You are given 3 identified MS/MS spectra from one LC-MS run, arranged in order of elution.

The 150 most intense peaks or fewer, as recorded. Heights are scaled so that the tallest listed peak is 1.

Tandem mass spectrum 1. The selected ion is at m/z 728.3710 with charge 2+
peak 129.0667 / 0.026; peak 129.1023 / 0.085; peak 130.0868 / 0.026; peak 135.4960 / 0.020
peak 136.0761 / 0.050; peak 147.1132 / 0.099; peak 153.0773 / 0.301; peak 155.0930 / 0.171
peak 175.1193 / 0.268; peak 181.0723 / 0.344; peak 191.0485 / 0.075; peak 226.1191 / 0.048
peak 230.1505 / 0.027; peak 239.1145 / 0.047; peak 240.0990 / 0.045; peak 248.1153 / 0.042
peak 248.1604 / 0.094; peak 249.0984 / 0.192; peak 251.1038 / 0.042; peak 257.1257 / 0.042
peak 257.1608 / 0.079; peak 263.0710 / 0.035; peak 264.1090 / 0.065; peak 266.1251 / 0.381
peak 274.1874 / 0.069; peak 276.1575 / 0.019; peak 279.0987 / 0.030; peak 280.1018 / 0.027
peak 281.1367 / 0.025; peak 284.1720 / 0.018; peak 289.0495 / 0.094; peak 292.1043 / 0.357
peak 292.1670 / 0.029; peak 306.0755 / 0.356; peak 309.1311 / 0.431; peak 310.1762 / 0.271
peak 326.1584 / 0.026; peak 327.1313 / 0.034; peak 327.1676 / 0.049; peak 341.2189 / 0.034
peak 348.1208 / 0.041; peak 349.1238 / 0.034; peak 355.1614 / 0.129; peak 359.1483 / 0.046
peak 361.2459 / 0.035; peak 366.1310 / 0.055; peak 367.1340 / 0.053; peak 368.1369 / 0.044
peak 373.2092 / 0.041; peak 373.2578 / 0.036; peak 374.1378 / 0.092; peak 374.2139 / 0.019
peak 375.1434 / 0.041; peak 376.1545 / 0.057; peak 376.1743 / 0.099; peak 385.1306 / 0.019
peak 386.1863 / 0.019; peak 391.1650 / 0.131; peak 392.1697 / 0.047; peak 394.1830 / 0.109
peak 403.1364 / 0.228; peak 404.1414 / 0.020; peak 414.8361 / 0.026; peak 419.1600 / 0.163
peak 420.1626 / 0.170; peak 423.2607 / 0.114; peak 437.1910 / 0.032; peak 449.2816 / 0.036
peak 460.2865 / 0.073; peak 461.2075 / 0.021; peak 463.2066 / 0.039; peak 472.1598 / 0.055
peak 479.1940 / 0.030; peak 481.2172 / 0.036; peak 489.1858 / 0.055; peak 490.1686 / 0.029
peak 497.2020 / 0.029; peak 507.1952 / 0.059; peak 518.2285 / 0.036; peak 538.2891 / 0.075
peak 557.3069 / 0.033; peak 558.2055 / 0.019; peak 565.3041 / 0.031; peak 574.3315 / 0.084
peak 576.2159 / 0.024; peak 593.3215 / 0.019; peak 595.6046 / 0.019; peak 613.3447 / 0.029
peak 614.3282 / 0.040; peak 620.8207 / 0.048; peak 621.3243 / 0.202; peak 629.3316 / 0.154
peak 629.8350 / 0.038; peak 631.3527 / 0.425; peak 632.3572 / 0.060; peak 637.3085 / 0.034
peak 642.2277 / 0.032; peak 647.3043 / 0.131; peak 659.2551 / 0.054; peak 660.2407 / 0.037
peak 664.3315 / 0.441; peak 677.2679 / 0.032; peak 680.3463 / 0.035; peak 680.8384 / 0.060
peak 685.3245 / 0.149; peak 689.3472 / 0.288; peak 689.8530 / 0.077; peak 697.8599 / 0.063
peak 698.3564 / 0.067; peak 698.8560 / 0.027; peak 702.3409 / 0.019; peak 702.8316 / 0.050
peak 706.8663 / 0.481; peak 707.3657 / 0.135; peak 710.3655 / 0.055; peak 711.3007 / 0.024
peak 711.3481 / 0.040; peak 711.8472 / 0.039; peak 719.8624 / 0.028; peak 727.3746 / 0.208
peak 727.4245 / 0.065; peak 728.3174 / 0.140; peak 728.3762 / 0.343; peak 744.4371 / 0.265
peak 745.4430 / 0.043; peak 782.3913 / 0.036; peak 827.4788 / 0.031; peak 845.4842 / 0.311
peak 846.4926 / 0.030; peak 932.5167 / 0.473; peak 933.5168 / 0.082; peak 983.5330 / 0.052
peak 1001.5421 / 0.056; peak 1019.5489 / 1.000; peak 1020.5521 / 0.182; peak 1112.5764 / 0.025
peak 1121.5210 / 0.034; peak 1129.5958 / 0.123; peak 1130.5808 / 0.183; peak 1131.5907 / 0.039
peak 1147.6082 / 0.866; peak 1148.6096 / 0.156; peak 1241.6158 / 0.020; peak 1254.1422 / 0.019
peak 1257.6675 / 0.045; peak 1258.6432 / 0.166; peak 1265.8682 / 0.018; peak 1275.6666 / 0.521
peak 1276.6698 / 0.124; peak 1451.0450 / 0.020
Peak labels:
1019.5489 y_10
1147.6082 y_11
1275.6666 y_12
932.5167 y_9
309.1311 b_2
631.3527 y_6
292.1043 b_2-NH3
181.0723 b_1
845.4842 y_8
153.0773 a_1
175.1193 y_1
744.4371 y_7
1130.5808 y_11-NH3
1020.5521 y_10+i
420.1626 b_3-NH3
1258.6432 y_12-NH3
1148.6096 y_11+i
629.3316 y_12-H2O²⁺
1276.6698 y_12+i
1129.5958 y_11-H2O
574.3315 y_5
933.5168 y_9+i
257.1608 y_2-NH3
460.2865 y_4
274.1874 y_2
632.3572 y_6+i
507.1952 b_4-NH3
1001.5421 y_10-H2O
1257.6675 y_12-H2O
745.4430 y_7+i
257.1257 internal-QQ
614.3282 y_6-NH3
1131.5907 y_11-NH3+i
629.8350 y_12-H2O²⁺+i
373.2578 y_3
557.3069 y_5-NH3
437.1910 b_3
565.3041 y_11-H2O²⁺
827.4788 y_8-H2O
846.4926 y_8+i
613.3447 y_6-H2O
719.8624 p-NH3²⁺
281.1367 a_2
Ranked matches:
- (+43.01)-HQQSSTLGNSVVR, almost certain
Explained intensity: 49%; Order not shown by the fragments: none

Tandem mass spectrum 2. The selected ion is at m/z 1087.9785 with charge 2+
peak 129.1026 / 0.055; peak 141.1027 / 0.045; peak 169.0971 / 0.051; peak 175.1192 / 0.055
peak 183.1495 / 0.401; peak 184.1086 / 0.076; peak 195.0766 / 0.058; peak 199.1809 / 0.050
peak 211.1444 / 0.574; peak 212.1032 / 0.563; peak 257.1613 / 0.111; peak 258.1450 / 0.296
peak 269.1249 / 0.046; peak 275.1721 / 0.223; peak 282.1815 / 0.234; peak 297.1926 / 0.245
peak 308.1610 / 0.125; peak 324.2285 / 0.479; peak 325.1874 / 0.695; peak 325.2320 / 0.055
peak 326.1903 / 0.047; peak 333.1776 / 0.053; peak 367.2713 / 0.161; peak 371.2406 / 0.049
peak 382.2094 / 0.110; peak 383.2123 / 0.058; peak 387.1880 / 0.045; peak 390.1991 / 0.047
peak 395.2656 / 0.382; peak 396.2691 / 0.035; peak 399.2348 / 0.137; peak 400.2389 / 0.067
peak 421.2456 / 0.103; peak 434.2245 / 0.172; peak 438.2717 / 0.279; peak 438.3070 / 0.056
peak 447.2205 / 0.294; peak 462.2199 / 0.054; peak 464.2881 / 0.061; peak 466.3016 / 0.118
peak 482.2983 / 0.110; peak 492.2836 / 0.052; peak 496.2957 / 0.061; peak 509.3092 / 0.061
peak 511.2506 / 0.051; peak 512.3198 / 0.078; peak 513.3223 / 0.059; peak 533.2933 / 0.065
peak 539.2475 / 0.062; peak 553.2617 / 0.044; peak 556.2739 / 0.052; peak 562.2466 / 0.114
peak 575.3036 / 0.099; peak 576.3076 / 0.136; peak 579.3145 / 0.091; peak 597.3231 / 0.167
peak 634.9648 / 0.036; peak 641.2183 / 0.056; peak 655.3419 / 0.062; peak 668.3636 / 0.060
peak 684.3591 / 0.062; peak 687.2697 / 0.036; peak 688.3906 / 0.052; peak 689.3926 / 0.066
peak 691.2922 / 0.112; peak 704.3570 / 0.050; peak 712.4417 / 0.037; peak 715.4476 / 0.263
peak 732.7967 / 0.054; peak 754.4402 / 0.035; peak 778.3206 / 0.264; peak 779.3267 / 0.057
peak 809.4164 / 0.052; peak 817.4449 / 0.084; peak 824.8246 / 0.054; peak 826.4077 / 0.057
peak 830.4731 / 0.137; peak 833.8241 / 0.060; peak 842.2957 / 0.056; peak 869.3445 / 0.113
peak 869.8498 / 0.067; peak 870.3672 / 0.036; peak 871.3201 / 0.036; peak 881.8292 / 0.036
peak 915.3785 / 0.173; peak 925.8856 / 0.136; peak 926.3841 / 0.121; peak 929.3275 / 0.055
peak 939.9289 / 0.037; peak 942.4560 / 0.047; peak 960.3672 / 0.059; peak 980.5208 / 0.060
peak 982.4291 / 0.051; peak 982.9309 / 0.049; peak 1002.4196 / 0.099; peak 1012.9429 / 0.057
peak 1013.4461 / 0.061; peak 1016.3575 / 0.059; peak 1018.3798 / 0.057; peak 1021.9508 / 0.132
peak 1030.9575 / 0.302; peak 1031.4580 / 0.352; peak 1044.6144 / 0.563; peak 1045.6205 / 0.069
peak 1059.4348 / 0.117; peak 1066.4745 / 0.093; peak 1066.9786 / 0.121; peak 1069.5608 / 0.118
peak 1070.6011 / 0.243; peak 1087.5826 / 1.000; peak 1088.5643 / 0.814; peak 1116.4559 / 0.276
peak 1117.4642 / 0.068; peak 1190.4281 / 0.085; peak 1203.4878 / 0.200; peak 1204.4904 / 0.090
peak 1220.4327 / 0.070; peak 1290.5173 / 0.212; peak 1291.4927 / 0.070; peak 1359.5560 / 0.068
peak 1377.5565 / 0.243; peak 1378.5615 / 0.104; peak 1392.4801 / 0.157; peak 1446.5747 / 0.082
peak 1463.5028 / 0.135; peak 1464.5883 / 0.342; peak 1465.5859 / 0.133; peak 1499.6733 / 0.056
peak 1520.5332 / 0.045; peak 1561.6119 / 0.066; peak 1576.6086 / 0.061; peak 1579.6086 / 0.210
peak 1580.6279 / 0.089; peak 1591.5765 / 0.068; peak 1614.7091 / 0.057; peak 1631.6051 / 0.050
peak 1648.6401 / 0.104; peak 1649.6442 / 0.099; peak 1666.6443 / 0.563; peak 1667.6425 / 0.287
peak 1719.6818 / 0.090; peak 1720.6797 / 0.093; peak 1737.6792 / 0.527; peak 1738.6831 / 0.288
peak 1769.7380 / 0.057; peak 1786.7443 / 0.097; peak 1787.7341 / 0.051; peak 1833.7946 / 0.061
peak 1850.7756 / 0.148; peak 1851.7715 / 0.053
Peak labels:
325.1874 b_3
211.1444 internal-PL
212.1032 b_2
1666.6443 y_17
1737.6792 y_18
324.2285 internal-PLL
183.1495 internal-PL-CO
395.2656 internal-PLLA
1031.4580 y_21²⁺+i
1464.5883 y_15
1030.9575 y_21²⁺
258.1450 y_2-NH3
447.2205 y_4
1738.6831 y_18+i
1667.6425 y_17+i
438.2717 b_4
1116.4559 y_11
778.3206 y_7
297.1926 a_3
1377.5565 y_14
275.1721 y_2
1290.5173 y_13
1579.6086 y_16
1203.4878 y_12
915.3785 y_8
597.3231 internal-PLLASD
1850.7756 y_19
925.8856 y_19²⁺
1465.5859 y_15+i
1021.9508 y_21-H2O²⁺
926.3841 y_19²⁺+i
1059.4348 y_10
562.2466 y_5
869.3445 y_18²⁺
691.2922 y_6
257.1613 y_2-H2O
482.2983 internal-PLLAS
1648.6401 y_17-H2O
1378.5615 y_14+i
1002.4196 y_9
1649.6442 y_17-H2O+i
1720.6797 y_18-H2O+i
1719.6818 y_18-H2O
1204.4904 y_12+i
1446.5747 y_15-H2O
184.1086 a_2
1117.4642 y_11+i
869.8498 y_18²⁺+i
1561.6119 y_16-H2O
509.3092 b_5
833.8241 y_17²⁺
779.3267 y_7+i
325.2320 internal-PLL+i
129.1026 y_1-H2O
824.8246 y_17-H2O²⁺
732.7967 y_15²⁺
1851.7715 y_19+i
982.4291 y_20²⁺
982.9309 y_20²⁺+i
390.1991 y_3
326.1903 b_3+i
387.1880 internal-LASD
396.2691 internal-PLLA+i
Ranked matches:
- (+43.01)-APLLASDSSSSGGSHSEDGDQK, almost certain
Explained intensity: 58%; Order not shown by the fragments: Q21-K22

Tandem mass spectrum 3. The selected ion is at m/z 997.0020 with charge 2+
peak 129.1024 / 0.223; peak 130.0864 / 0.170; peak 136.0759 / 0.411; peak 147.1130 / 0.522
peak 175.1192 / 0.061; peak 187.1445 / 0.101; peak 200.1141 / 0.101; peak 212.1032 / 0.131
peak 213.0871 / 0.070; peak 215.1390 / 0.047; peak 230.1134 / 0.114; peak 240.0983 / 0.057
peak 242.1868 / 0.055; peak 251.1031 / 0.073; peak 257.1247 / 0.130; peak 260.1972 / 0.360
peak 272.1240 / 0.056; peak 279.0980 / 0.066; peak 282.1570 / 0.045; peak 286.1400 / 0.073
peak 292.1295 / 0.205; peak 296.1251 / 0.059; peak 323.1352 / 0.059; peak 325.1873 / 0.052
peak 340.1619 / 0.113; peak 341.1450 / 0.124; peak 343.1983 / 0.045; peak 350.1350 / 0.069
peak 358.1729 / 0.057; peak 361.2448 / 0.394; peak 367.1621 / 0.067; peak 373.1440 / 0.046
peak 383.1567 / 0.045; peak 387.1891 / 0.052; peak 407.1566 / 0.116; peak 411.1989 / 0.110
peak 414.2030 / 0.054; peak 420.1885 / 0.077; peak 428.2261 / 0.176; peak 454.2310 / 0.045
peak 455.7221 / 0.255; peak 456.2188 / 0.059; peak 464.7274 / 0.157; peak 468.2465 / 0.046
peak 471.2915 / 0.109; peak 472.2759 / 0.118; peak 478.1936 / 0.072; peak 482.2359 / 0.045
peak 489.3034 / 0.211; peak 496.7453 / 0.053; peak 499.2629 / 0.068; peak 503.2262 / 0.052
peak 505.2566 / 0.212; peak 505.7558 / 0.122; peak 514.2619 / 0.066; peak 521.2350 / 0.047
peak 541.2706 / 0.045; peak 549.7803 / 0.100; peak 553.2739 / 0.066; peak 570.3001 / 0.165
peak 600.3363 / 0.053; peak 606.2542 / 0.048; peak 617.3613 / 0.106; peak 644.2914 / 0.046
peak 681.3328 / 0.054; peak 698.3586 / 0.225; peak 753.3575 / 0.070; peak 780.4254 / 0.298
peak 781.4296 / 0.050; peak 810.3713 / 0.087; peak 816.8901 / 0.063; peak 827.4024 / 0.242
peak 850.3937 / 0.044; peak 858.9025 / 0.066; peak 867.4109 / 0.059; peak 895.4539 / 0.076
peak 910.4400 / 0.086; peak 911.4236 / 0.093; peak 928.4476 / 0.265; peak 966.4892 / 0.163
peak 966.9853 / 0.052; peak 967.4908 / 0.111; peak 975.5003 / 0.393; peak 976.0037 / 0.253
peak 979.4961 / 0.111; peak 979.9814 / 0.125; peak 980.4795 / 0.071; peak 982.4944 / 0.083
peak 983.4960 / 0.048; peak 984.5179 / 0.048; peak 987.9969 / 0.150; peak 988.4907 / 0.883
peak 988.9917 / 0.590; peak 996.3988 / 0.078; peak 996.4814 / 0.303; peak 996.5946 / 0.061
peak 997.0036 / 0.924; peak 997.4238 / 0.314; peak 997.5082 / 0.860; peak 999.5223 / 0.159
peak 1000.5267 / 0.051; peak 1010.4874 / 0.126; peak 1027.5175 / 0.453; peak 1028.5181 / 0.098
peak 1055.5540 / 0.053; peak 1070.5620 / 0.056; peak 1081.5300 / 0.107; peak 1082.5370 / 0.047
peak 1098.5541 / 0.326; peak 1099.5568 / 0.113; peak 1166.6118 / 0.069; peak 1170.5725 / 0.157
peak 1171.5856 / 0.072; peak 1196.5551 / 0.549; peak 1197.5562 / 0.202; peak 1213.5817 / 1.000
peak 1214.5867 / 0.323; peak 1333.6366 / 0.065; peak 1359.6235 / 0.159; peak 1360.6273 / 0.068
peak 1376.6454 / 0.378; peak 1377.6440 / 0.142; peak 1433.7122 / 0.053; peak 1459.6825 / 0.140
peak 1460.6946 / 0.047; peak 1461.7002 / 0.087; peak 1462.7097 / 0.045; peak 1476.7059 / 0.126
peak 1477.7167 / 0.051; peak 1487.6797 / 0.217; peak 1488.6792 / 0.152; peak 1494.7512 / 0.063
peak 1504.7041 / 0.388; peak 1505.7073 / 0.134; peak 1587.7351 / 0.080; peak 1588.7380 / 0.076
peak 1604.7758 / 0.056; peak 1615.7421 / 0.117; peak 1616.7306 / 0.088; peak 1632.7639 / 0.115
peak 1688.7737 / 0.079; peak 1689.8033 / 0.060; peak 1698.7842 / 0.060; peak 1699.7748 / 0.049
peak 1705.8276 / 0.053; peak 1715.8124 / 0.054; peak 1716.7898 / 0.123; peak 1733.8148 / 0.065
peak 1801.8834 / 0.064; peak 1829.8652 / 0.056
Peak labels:
1213.5817 b_11
997.0036 p²⁺
988.4907 p-NH3²⁺
997.5082 p²⁺+i
988.9917 p-NH3²⁺+i
1196.5551 b_11-NH3
147.1130 y_1
1027.5175 b_9
136.0759 immonium Y
361.2448 y_3
1504.7041 b_13
1376.6454 b_12
260.1972 y_2
1098.5541 b_10
1214.5867 b_11+i
780.4254 y_6
928.4476 b_8
455.7221 b_8-H2O²⁺
827.4024 b_7
698.3586 b_6
129.1024 y_1-H2O
1487.6797 b_13-NH3
505.2566 b_9-H2O²⁺
489.3034 y_4
292.1295 internal-YQ
1197.5562 b_11-NH3+i
428.2261 b_3
130.0864 y_1-NH3
570.3001 b_5
966.4892 y_8
1359.6235 b_12-NH3
999.5223 a_9
464.7274 b_8²⁺
1488.6792 b_13-NH3+i
987.9969 p-H2O²⁺
1377.6440 b_12+i
1505.7073 b_13+i
212.1032 internal-QT-H2O
257.1247 internal-QQ
1010.4874 b_9-NH3
1476.7059 a_13
1716.7898 b_15-NH3
505.7558 b_9-H2O²⁺+i
472.2759 y_4-NH3
1615.7421 b_14-NH3
407.1566 internal-DYQ
1632.7639 b_14
230.1134 internal-QT
1099.5568 b_10+i
340.1619 internal-QQT-H2O
967.4908 y_8+i
411.1989 b_3-NH3
471.2915 y_4-H2O
1081.5300 b_10-NH3
617.3613 y_5
187.1445 internal-TI-CO
200.1141 b_1
549.7803 b_10²⁺
1028.5181 b_9+i
911.4236 b_8-NH3
810.3713 b_7-NH3
910.4400 b_8-H2O
420.1885 internal-YQQ
895.4539 y_7
251.1031 internal-DY-CO
286.1400 internal-VAD
478.1936 internal-ADYQ
1166.6118 y_10
350.1350 internal-ADY
499.2629 b_4
1360.6273 b_12-NH3+i
858.9025 b_15-NH3²⁺
279.0980 internal-DY
514.2619 b_9²⁺
553.2739 b_5-NH3
1733.8148 b_15
816.8901 b_14²⁺
1494.7512 y_13
867.4109 b_15²⁺
358.1729 internal-QQT
1070.5620 a_10
1829.8652 b_16-NH3
272.1240 internal-EAA
1604.7758 a_14
242.1868 y_2-H2O
681.3328 b_6-NH3
1715.8124 b_15-H2O
600.3363 y_5-NH3
387.1891 internal-TVAD
325.1873 internal-QTI-H2O
1477.7167 a_13+i
1000.5267 a_9+i
781.4296 y_6+i
215.1390 internal-TI
521.2350 internal-YQQT
1082.5370 b_10-NH3+i
282.1570 b_2-NH3
482.2359 b_4-NH3
541.2706 b_10-NH3²⁺
343.1983 internal-QTI
Ranked matches:
- (+43.01)-RVEAAQETVADYQQTIK, almost certain
Explained intensity: 80%; Order not shown by the fragments: V2-E3

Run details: The origin of the sample is Homo sapiens. Proteins were digested with trypsin. The experiment used HCD for fragmentation.